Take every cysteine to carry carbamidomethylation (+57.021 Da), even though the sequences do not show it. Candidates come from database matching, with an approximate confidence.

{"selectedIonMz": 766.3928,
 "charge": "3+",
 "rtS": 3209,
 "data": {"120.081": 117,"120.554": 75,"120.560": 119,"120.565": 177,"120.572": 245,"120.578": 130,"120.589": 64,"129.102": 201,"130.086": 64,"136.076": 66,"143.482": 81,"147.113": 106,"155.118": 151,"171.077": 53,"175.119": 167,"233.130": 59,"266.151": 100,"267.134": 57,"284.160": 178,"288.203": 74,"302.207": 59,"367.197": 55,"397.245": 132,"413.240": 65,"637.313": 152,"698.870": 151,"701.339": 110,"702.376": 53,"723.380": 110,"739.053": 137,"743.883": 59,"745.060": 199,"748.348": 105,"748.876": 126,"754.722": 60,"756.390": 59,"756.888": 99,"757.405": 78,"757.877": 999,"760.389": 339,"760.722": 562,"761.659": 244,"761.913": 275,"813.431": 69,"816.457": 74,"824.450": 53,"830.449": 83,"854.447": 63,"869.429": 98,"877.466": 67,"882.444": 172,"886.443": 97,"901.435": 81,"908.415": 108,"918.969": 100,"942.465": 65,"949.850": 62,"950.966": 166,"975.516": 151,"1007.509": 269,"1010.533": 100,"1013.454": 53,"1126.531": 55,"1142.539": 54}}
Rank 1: (+26.02)-EKIEM(+15.99)LDLCLKDHEVNIR
P(correct): 85%
Monoisotopic mass: 2296.1555 Da | Error: +0.4 ppm | Share of listed intensity explained: 39% | Backbone bonds with an ion: 9 of 17 | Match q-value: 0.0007 | From protein: Condensin complex subunit capg-1 (capg-1, G5EFJ4) | Location: 339-356 | Taxon: Caenorhabditis elegans
Peak annotations:
m/z 175.119: y1
m/z 266.151: b2-H2O
m/z 267.134: b2-NH3
m/z 284.160: b2
m/z 288.203: y2
m/z 397.245: b3
m/z 698.870: y11^2+
m/z 745.060: p-CH4SO^3+
m/z 756.390: y12^2+
m/z 756.888: y12^2+ iso1
m/z 760.389: p-H2O^3+
m/z 760.722: p-NH3^3+
m/z 854.447: y14-CH4SO^2+
m/z 882.444: y7
m/z 886.443: y14^2+
m/z 901.435: b7
m/z 918.969: y15-CH4SO^2+
m/z 950.966: y15^2+
m/z 975.516: y16-CH4SO^2+
m/z 1007.509: y16^2+
m/z 1010.533: y8

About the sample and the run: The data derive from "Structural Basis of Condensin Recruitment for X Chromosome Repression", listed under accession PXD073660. organism=Caenorhabditis elegans. Sample details: treatment: BS3 cross-linking; dose: 0.5 mM BS3; extract: in-gel trypsin digest of cross-linked bands. Peptides were generated by digestion with trypsin. Spectrometer: Orbitrap Ascend.